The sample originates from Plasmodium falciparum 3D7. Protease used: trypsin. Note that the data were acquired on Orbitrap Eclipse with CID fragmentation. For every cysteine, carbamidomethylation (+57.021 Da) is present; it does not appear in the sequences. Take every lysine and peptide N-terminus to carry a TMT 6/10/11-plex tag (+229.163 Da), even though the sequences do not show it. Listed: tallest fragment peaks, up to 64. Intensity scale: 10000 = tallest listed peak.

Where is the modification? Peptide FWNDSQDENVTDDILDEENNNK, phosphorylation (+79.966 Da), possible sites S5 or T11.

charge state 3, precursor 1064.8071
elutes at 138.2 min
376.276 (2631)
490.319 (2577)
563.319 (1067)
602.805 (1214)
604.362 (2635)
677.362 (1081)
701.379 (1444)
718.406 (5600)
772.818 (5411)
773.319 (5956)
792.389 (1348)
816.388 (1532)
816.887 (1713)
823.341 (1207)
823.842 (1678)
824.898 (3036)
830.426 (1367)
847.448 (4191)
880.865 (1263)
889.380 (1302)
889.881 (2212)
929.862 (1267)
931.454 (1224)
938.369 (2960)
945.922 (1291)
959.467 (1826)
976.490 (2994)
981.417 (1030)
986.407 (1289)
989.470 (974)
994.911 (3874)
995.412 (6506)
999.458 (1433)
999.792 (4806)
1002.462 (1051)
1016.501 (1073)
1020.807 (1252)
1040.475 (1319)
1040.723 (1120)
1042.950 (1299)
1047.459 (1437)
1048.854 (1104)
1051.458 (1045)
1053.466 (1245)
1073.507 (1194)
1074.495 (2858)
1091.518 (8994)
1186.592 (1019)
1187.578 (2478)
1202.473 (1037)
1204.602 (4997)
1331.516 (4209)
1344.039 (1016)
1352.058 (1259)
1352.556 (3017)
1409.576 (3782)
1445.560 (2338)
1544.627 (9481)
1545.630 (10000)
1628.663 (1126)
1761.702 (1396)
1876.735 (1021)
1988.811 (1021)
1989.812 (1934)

Fits S5, not T11: y12^2 at 824.898, b8 at 1331.516 and b10 at 1544.627. Result: site S5, FWNDS[Phospho]QDENVTDDILDEENNNK.

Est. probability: 99%
Assignments: 376.276 (y1), 490.319 (y2), 604.362 (y3), 718.406 (y4), 847.448 (y5), 976.490 (y6), 1091.518 (y7), 1204.602 (y8), 602.805 (y8^2), 824.898 (y12^2), 931.454 (y14^2), 563.319 (b2), 677.362 (b3), 792.389 (b4), 1202.473 (b7), 1331.516 (b8), 1445.560 (b9), 1544.627 (b10), 1988.811 (b14), 701.379 (y4-17), 830.426 (y5-17), 959.467 (y6-17), 1073.507 (y7-18), 1074.495 (y7-17), 1186.592 (y8-18), 1187.578 (y8-17), 816.388 (y12-17^2), 989.470 (b6-98), 1628.663 (b11-17), 816.887 (y12-17^2 M+1), 1545.630 (b10 M+1), 1989.812 (b14 M+1)